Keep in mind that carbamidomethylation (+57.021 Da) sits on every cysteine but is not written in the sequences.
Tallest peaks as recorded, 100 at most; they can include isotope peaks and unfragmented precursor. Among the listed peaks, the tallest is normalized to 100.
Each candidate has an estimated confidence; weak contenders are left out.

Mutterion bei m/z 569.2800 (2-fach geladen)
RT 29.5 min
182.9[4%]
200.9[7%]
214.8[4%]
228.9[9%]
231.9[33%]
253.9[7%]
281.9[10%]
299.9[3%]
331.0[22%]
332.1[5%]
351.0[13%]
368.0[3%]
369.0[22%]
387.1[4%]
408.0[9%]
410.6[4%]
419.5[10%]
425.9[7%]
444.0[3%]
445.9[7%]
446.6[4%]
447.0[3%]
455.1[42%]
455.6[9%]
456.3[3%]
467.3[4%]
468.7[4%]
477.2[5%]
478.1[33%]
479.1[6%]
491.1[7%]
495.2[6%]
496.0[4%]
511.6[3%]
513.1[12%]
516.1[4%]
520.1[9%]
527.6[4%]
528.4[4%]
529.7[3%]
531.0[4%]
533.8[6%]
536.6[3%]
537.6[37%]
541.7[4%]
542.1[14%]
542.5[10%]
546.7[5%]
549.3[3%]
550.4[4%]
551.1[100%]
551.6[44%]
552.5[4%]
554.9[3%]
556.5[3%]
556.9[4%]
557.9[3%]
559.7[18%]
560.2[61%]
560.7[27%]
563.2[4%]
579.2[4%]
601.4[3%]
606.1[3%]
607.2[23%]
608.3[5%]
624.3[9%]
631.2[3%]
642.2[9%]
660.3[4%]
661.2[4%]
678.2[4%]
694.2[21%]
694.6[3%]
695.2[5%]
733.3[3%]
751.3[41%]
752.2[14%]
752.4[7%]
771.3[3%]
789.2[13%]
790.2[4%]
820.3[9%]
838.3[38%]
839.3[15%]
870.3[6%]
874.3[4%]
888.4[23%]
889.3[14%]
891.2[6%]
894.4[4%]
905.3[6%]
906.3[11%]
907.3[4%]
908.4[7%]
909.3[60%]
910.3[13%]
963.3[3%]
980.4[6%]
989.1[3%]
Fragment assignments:
- 231.9: y2
- 331.0: y3
- 478.1: y4
- 607.2: y5
- 694.2: y6
- 751.3: y7
- 838.3: y8
- 419.5: y8²⁺
- 909.3: y9
- 455.1: y9²⁺
- 228.9: b2
- 387.1: b4
- 660.3: b7
- 906.3: b9
- 963.3: b10
- 733.3: y7-H2O
- 820.3: y8-H2O
- 281.9: b3-H2O
- 513.1: b6-H2O
- 642.2: b7-H2O
- 789.2: b8-H2O
- 888.4: b9-H2O
- 200.9: a2
- 560.2: prec-H2O²⁺
- 479.1: y4 isotope
- 608.3: y5 isotope
- 752.2: y7 isotope
- 790.2: b8-H2O isotope
- 839.3: y8 isotope
- 889.3: b9-H2O isotope
- 907.3: b9 isotope
- 910.3: y9 isotope
Proposed sequence: EVASGSEFVGR
Chance of being right: 99%
Mods: none; Calculated monoisotopic mass: 1136.5462 Da; Explained intensity: 51%; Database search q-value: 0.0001; Precursor neutral mass: 1136.545 Da; Stretches of unproven order: E1-V2

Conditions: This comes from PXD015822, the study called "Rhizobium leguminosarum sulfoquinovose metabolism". Sampled organism(s): Rhizobium cf. leguminosarum. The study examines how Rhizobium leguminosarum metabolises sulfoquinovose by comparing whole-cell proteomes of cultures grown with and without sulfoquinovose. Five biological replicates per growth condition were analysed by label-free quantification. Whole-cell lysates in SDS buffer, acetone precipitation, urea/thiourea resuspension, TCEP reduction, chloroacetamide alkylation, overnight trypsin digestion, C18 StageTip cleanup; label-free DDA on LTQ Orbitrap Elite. Recorded for this sample: material: whole cell lysate; treatment: sulfoquinovose. Cleavage enzyme: trypsin. Which instrument and fragmentation? LTQ Orbitrap Elite and CID. Fragments were measured at unit resolution, so match them within 0.5 m/z.